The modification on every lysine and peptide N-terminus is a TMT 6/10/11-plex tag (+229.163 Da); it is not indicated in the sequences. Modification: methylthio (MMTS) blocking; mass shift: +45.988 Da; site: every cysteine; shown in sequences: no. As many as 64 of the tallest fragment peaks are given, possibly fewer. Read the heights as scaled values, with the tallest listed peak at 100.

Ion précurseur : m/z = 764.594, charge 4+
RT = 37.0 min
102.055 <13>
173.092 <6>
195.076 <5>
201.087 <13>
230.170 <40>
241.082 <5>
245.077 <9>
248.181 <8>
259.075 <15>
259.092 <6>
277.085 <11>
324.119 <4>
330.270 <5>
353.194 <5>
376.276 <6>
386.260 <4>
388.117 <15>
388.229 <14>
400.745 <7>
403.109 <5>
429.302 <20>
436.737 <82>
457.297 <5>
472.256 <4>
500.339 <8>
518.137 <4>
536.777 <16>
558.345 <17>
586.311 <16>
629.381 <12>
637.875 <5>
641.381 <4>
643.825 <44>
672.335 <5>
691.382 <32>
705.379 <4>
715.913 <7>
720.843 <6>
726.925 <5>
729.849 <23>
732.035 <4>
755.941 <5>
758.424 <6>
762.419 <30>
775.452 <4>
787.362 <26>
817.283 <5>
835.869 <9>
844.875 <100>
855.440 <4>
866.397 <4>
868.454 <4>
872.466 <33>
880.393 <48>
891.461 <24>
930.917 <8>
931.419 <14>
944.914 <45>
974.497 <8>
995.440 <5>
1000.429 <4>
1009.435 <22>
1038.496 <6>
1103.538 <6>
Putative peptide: LEREN(deam)AEVDGDDDAEEM(ox)EAKAED, 80%
Precursor neutral mass: 3054.347 Da
Interpreted peaks: 844.875: b13++ | 436.737: b5++ | 880.393: b14++ | 944.914: b15++ | 643.825: b9++ | 230.170: tag ion | 872.466: b5 | 691.382: y4 | 762.419: y5 | 787.362: b12++ | 891.461: y6 | 729.849: b11++ | 1009.435: b16++ | 429.302: internal-AK | 558.345: internal-EAK | 586.311: b8++ | 536.777: b7++ | 259.075: internal-EM(ox)-H2O | 102.055: Imm-E | 201.087: internal-AE | 629.381: internal-EAKA | 277.085: internal-EM(ox) | 245.077: y2-H2O | 835.869: b13-H2O++ | 974.497: y7-CH4SO | 500.339: internal-AKA | 1038.496: y7 | 720.843: b11-H2O++ | 1103.538: y8-CH4SO | 259.092: internal-EE | 173.092: internal-AE-CO | 672.335: b10++ | 403.109: internal-DGDD | 241.082: internal-EE-H2O | 1000.429: b16-H2O++ | 855.440: b5-NH3 | 705.379: internal-M(ox)EAK | 472.256: b6++

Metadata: The sample originates from Mus musculus. Recorded for this sample: strain: C57BL/6J; material: quadriceps muscle; extract: TiO2 phosphopeptide enrichment (acetyl-lysine flow-through); sex: male; mixed groups: young, aged, aged + Corylin, pooled reference. The proteins were cleaved with trypsin. The mass spectrometer used for acquisition was Orbitrap Fusion Lumos.